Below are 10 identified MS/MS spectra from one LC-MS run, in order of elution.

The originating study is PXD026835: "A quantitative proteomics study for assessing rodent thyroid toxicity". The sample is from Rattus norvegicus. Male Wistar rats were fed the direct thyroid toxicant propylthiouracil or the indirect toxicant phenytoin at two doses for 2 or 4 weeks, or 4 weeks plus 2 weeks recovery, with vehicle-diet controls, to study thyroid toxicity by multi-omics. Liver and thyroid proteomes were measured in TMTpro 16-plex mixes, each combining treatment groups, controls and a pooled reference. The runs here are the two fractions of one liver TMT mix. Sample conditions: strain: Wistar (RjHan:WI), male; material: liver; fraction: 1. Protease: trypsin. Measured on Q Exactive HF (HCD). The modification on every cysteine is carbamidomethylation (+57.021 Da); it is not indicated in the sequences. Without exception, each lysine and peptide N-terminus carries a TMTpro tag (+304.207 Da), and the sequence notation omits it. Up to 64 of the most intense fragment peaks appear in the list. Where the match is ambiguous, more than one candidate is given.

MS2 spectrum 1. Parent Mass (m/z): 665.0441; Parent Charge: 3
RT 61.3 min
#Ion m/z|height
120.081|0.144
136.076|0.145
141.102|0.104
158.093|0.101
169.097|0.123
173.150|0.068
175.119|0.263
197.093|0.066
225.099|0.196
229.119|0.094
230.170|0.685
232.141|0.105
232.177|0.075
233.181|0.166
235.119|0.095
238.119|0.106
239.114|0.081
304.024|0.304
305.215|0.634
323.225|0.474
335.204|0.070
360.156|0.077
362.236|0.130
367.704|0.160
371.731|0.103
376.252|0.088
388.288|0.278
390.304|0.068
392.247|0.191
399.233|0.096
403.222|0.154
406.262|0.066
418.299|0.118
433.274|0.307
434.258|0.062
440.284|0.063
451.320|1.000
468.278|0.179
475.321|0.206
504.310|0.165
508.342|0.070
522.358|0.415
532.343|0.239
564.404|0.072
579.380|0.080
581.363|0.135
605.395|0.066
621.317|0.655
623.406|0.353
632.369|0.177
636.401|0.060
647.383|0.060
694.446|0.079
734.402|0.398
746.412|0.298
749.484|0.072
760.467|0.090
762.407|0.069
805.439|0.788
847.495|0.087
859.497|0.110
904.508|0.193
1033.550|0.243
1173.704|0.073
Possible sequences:
1) SGGDLAVEISHTAK, confident
Mods: only the fixed ones
Intensity explained: 42%
Taxon: Rattus norvegicus
Cleavage: one end was not made by the enzyme
Order not fixed by the main ion series: G2-D4
Assigned peaks:
whole tag: 305.215
y4-H2O++: 371.731
b1: 392.247
y1: 451.320
y2: 522.358
y3-H2O: 605.395
b4: 621.317
y3: 623.406
b5: 734.402
y4: 760.467
b6: 805.439
y5: 847.495
b7: 904.508
b8: 1033.550

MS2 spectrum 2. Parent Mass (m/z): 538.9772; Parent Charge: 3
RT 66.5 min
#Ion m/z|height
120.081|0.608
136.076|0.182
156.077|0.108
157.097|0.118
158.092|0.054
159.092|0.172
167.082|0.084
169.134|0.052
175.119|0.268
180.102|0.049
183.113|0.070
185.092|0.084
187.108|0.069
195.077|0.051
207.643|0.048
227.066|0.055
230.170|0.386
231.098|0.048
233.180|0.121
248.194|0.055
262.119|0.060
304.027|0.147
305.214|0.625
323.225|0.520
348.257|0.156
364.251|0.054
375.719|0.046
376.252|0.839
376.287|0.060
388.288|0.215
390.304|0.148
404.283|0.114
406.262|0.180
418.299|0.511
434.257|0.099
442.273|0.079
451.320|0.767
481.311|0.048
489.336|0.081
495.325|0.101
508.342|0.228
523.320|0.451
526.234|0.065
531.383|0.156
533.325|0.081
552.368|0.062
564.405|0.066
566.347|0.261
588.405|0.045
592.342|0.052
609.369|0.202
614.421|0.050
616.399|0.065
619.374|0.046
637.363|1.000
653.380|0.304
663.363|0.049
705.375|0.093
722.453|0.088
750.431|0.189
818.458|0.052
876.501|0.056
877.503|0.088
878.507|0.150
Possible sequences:
1) AFNINPSDK as its M+1 isotope, confident
Mods: only the fixed ones
Intensity explained: 52%
Taxon: Rattus norvegicus
Order not fixed by the main ion series: I4-N5
Assigned peaks:
Imm-F: 120.081
internal PS-CO: 157.097
internal PS-H2O: 167.082
internal PS: 185.092
internal FN: 262.119
whole tag: 305.214
a1: 348.257
y4++: 375.719
b1: 376.252
y1: 451.320
a2: 495.325
b2: 523.320
y2: 566.347
a3: 609.369
b3: 637.363
y3: 653.380
y4: 750.431

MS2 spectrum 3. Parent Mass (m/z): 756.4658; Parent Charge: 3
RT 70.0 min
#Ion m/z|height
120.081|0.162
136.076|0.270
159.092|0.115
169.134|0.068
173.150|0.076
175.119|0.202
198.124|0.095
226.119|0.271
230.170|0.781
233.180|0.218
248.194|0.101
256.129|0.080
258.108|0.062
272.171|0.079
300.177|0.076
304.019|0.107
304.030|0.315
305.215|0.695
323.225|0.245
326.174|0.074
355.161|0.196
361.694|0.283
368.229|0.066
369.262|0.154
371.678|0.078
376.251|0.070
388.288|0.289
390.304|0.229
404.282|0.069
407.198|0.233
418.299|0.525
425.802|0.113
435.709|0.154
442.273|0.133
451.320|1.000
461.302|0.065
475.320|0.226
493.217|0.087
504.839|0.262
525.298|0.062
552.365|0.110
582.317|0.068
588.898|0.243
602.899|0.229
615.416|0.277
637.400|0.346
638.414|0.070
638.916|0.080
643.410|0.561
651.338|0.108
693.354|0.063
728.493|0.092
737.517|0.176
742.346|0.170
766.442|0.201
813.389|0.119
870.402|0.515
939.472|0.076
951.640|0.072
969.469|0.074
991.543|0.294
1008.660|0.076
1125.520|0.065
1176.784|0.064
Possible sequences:
1) KLTGPVAPQEWK as its M+1 isotope, confident
Mods: only the fixed ones
Intensity explained: 30%
Taxon: Rattus norvegicus
Order not fixed by the main ion series: P5-V6, P8-Q9
Assigned peaks:
Imm-W: 159.092
internal TGP: 256.129
whole tag: 305.215
internal PQE: 355.161
b1++: 369.262
b2++: 425.802
y1: 451.320
b4++: 504.839
b6++: 602.899
y2: 637.400
b7++: 638.414
b7++ 13C: 638.916
b1: 737.517
y3: 766.442
b3: 951.640

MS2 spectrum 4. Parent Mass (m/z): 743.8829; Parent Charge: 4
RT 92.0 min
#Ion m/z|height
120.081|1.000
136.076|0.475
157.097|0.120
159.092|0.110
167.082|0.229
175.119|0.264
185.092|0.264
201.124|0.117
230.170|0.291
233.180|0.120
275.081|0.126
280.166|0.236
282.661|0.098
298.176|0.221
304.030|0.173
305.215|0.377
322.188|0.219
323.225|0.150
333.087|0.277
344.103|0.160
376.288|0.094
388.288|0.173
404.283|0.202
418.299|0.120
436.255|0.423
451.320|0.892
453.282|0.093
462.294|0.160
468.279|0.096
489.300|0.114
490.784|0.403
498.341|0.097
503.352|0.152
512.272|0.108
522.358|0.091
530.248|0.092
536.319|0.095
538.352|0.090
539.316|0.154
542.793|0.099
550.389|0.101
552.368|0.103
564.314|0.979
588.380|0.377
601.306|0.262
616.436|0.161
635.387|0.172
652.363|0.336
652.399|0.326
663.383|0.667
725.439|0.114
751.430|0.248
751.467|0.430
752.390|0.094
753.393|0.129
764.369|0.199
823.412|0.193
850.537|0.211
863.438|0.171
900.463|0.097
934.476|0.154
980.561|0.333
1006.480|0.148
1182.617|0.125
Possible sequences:
1) MQVCNSFPSLVDYFPGTHHK, probable
Mods: only the fixed ones
Intensity explained: 55%
Cleavage: one end was not made by the enzyme
Order not fixed by the main ion series: N5-F14, P15-T17
Assigned peaks:
Imm-F: 120.081
Imm-Y: 136.076
internal PS-CO: 157.097
internal PS-H2O: 167.082
internal PS: 185.092
internal SL: 201.124
internal CN: 275.081
internal PSL-H2O: 280.166
internal PSL: 298.176
whole tag: 305.215
b1: 436.255
y1: 451.320
y6++: 490.784
internal PSLVD: 512.272
internal PGTHH: 530.248
a2: 536.319
b2: 564.314
y2: 588.380
a3: 635.387
b3: 663.383
y3: 725.439
b4: 823.412
y6: 980.561
b6-H2O: 1006.480

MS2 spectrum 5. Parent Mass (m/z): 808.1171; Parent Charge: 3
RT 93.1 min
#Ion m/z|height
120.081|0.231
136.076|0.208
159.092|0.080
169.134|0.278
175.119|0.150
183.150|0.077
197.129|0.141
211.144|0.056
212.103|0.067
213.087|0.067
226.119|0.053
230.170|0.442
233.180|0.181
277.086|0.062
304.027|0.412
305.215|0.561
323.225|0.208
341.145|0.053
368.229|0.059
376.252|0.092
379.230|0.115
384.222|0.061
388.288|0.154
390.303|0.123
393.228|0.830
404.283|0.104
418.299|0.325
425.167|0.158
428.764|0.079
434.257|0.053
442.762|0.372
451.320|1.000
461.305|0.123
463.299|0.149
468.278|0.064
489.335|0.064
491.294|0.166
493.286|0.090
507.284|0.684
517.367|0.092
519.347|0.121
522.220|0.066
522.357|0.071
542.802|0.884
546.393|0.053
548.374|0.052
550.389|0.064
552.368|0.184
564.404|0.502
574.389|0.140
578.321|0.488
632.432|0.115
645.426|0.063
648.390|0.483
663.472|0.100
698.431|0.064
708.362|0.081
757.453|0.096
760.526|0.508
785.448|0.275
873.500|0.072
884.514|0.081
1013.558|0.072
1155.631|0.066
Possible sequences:
1) ITEHVEAAMEM[Oxidation]VPVLK as its M+1 isotope, probable
Mods: oxidation on M11
Intensity explained: 64%
Taxon: Rattus norvegicus
Order not fixed by the main ion series: M9-E10, M11-V12
Assigned peaks:
internal VP-CO: 169.134
internal VP: 197.129
internal EM[Oxidation]: 277.086
whole tag: 305.215
b4-H2O++: 384.222
a1: 390.303
b4++: 393.228
b1: 418.299
b5++: 442.762
y1: 451.320
b6++: 507.284
b2: 519.347
b7++: 542.802
y2-H2O: 546.393
y2: 564.404
b8++: 578.321
b3: 648.390
y3: 663.472
b10++: 708.362
a4: 757.453
y4: 760.526
b4: 785.448
b5: 884.514
b6: 1013.558
b8: 1155.631

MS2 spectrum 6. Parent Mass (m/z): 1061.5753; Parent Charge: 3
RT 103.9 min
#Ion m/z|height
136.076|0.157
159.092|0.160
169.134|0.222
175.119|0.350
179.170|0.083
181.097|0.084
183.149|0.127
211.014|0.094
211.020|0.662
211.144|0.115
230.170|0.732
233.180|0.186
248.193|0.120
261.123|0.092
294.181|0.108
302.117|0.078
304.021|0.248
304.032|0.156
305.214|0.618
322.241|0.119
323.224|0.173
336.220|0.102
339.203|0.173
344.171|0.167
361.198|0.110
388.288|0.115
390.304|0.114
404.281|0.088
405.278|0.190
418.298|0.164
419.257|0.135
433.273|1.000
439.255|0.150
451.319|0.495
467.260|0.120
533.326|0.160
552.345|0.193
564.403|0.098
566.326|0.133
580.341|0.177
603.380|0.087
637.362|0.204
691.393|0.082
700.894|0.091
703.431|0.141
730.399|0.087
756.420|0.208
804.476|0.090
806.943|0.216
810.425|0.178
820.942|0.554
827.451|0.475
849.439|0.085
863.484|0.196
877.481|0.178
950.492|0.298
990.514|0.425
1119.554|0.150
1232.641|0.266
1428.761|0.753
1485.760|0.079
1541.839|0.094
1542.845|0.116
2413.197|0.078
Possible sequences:
1) QFGPTDKEEIPVLEYPLQQWR as its M+1 isotope, confident
Mods: only the fixed ones
Intensity explained: 59%
Taxon: Rattus norvegicus
Order not fixed by the main ion series: P4-D6, K7-E8, P11-V12, L17-Q19
Assigned peaks:
Imm-Y: 136.076
Imm-W: 159.092
y1: 175.119
internal IP-CO: 183.149
internal IP: 211.144
internal YP: 261.123
whole tag: 305.214
internal PLQ: 339.203
y2-NH3: 344.171
y2: 361.198
a1: 405.278
b1: 433.273
internal EIPV: 439.255
internal PLQQ: 467.260
a2: 552.345
b2: 580.341
b3: 637.362
internal KEE: 691.393
y5: 730.399
b8++: 756.420
internal KEEI: 804.476
y6-NH3: 810.425
b9++: 820.942
y6: 827.451
b10++: 877.481
b6: 950.492
y7: 990.514
y8: 1119.554
y9: 1232.641
y11: 1428.761
y12: 1541.839
y12 13C: 1542.845

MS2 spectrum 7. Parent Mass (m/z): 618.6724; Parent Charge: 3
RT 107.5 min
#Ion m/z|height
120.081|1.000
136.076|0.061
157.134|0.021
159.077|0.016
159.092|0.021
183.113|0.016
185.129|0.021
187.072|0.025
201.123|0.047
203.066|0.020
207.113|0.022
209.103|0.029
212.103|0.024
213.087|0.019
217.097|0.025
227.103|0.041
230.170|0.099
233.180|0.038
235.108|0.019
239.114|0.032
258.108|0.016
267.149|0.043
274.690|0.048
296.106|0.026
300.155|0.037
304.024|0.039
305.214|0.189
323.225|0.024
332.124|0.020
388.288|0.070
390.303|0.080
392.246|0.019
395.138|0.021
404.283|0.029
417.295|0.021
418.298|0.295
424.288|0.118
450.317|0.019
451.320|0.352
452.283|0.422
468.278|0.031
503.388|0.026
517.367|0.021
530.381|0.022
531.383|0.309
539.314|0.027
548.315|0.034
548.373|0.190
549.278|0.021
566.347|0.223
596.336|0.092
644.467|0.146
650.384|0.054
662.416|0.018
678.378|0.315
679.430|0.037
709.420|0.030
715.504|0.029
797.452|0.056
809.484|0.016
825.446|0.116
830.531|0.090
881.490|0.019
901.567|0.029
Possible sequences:
1) FPEFFSDLDK as its M+1 isotope, confident
Mods: only the fixed ones
Intensity explained: 56%
Order not fixed by the main ion series: P2-E3, S6-D7
Assigned peaks:
Imm-F: 120.081
internal SD: 203.066
internal FS-CO: 207.113
internal FS-H2O: 217.097
internal PE: 227.103
internal FS: 235.108
whole tag: 305.214
a1: 424.288
y1: 451.320
b1: 452.283
y2: 566.347
a3: 650.384
b3: 678.378
y3: 679.430
a4: 797.452
b4: 825.446
y5: 881.490

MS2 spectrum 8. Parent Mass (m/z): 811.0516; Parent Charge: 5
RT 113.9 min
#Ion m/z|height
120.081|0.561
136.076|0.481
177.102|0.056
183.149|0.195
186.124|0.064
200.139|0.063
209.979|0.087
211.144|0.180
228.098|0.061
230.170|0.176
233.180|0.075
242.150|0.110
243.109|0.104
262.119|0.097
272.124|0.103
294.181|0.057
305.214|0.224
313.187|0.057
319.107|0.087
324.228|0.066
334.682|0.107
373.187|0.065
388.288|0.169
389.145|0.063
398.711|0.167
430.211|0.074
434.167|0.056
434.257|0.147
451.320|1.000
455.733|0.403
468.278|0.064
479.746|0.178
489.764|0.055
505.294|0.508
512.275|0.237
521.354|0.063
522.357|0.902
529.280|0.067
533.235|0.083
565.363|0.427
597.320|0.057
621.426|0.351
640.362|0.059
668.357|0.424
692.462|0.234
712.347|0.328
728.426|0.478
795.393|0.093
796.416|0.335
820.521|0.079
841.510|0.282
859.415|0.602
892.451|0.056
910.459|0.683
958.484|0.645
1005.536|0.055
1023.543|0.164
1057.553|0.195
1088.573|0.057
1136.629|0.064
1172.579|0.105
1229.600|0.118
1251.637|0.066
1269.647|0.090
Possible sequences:
1) EAYQNILATGCIPLTLGGDHTITYPILQAVAK as its M+1 isotope, probable
Mods: only the fixed ones
Intensity explained: 49%
Taxon: Rattus norvegicus
Order not fixed by the main ion series: A8-L27
Assigned peaks:
Imm-Y: 136.076
internal IP-CO: 183.149
internal IP: 211.144
internal LQ: 242.150
internal QN: 243.109
whole tag: 305.214
internal LQA: 313.187
internal TGC: 319.107
internal IPL: 324.228
b1: 434.257
y1: 451.320
b2: 505.294
y2: 522.357
y3: 621.426
a3: 640.362
b3: 668.357
y4: 692.462
b4: 796.416
y5: 820.521
b5-H2O: 892.451
b5: 910.459
b6-H2O: 1005.536
b6: 1023.543
b7: 1136.629

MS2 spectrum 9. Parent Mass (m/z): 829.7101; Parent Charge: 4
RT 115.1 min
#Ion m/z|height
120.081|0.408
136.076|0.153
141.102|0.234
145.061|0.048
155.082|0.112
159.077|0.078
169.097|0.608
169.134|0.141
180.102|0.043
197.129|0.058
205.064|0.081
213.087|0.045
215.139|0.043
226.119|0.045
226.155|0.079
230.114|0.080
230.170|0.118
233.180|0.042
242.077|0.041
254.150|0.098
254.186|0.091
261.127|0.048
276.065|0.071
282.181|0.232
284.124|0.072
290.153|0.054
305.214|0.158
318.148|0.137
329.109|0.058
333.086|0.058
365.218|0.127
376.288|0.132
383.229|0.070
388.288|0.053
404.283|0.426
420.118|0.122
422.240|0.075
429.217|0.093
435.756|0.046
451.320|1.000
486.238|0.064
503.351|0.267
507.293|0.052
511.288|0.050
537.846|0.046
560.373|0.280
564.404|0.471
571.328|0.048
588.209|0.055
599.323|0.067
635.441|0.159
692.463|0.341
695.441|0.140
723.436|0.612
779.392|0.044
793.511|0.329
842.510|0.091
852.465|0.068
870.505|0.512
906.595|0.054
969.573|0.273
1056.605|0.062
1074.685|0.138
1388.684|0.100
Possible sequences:
1) VVGYFVSGCDPAIM[Oxidation]GIGPVPAITGALK as its M+2 isotope, confident
Mods: oxidation on M14
Intensity explained: 90%
Taxon: Rattus norvegicus
Order not fixed by the main ion series: G8-D10, P11-V19, P20-A21
Assigned peaks:
Imm-F: 120.081
Imm-Y: 136.076
internal PA-CO: 141.102
internal SG: 145.061
internal GP: 155.082
internal TG: 159.077
internal PA: 169.097
internal PV-CO: 169.134
internal PV: 197.129
internal M[Oxidation]G: 205.064
internal DP: 213.087
internal IT: 215.139
internal TGA: 230.114
internal GPV: 254.150
internal IM[Oxidation]: 261.127
internal CD: 276.065
internal PAI: 282.181
internal DPA: 284.124
whole tag: 305.214
internal IM[Oxidation]G: 318.148
internal GCD: 333.086
internal PVPA: 365.218
a1: 376.288
internal PAIT: 383.229
b1: 404.283
internal SGCD: 420.118
internal PAIM[Oxidation]: 429.217
y1: 451.320
internal PAIM[Oxidation]G: 486.238
b2: 503.351
internal PAITGA: 511.288
y8++: 537.846
b3: 560.373
y2: 564.404
internal PAIM[Oxidation]GI: 599.323
y3: 635.441
y4: 692.463
a4: 695.441
b4: 723.436
y5: 793.511
a5: 842.510
b5: 870.505
y6: 906.595
b6: 969.573
b7: 1056.605
y8: 1074.685
b10: 1388.684

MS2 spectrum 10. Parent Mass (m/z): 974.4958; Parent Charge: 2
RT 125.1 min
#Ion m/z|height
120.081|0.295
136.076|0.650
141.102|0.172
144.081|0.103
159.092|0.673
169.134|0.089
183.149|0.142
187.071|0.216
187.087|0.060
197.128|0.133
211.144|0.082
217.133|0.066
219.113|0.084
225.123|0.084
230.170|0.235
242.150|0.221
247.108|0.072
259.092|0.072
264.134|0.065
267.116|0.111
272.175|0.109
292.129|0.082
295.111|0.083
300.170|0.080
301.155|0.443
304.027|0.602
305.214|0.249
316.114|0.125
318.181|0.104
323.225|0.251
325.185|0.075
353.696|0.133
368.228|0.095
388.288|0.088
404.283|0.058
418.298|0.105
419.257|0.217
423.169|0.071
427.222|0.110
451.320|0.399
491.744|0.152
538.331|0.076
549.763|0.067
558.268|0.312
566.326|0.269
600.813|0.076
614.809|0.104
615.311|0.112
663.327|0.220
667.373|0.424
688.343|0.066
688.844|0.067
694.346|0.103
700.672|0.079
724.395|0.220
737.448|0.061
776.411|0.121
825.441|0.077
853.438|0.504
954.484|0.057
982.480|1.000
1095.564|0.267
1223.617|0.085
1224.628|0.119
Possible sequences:
1) NFTGEEIQYMLWL, confident
Mods: only the fixed ones
Intensity explained: 55%
Taxon: Rattus norvegicus
Cleavage: one end was not made by the enzyme
Order not fixed by the main ion series: Y9-L11, W12-L13
Assigned peaks:
Imm-F: 120.081
Imm-Y: 136.076
Imm-W: 159.092
internal GE: 187.071
internal IQ: 242.150
internal EE: 259.092
internal QY-CO: 264.134
internal YM-CO: 267.116
internal QY: 292.129
internal YM: 295.111
y2-H2O: 300.170
whole tag: 305.214
internal GEE: 316.114
y2: 318.181
b1: 419.257
internal QYM: 423.169
a2: 538.331
b2: 566.326
b3: 667.373
b4: 724.395
a5: 825.441
b5: 853.438
a6: 954.484
b6: 982.480
b7: 1095.564
b8: 1223.617
b8 13C: 1224.628